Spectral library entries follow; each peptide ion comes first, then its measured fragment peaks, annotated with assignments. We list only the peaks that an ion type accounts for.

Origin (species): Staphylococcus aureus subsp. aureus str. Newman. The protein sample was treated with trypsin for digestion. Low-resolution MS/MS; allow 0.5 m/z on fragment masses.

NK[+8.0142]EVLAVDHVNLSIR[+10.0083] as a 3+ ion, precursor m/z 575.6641
185.2=21 <y1>
234.1=48 <b2-NH3>
251.2=31 <b2>
298.4=24 <y2>
362.3=24 <b3-H2O>
380.2=44 <b3>
385.3=35 <y3>
424.7=82 <y7²⁺>
479.5=39 <b4>
507.7=68 <b9²⁺>
537.8=152 <y14³⁺>
557.6=178 <b10²⁺>
558.4=219 <y10-H2O²⁺>
612.5=173 <y5>
624.1=282 <y11²⁺>
673.7=464 <y12²⁺>
711.6=96 <y6>
729.1=182 <y13-H2O²⁺>
738.2=999 <y13²⁺>
963.7=34 <y8>
Confidence: 99%

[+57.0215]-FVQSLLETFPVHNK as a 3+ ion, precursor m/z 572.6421
177.1=58 <a1>
276.1=229 <a2 or y7-NH3³⁺>
304.2=75 <b2>
398.3=29 <y3>
432.1=31 <b3>
486.5=38 <y8²⁺>
594.4=229 <y5>
642.8=128 <y11²⁺>
698.2=468 <y12-H2O²⁺>
707.1=999 <y12²⁺>
756.4=91 <y13²⁺>
842.4=42 <y7>
843.5=11 <y7 13C>
874.6=40 <b7>
875.5=14 <b7 13C>
957.6=33 <b8-H2O>
958.6=16 <b8-H2O 13C>
971.6=32 <y8>
975.6=20 <b8>
Confidence: 85%

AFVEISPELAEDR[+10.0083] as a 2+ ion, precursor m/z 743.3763
219.2=18 <b2>
318.1=59 <b3>
419.2=31 <a4>
447.2=124 <b4>
500.3=76 <y4>
532.3=67 <a5>
542.4=26 <b5-H2O>
560.3=214 <b5>
629.3=74 <b6-H2O>
634.3=163 <y11²⁺>
647.5=183 <b6>
707.9=22 <y12²⁺>
725.5=39 <y6-NH3>
839.4=664 <y7>
926.5=999 <y8>
986.7=55 <b9>
1039.6=306 <y9>
1057.6=30 <b10>
1168.7=203 <y10>
1267.8=37 <y11>
Confidence: 99%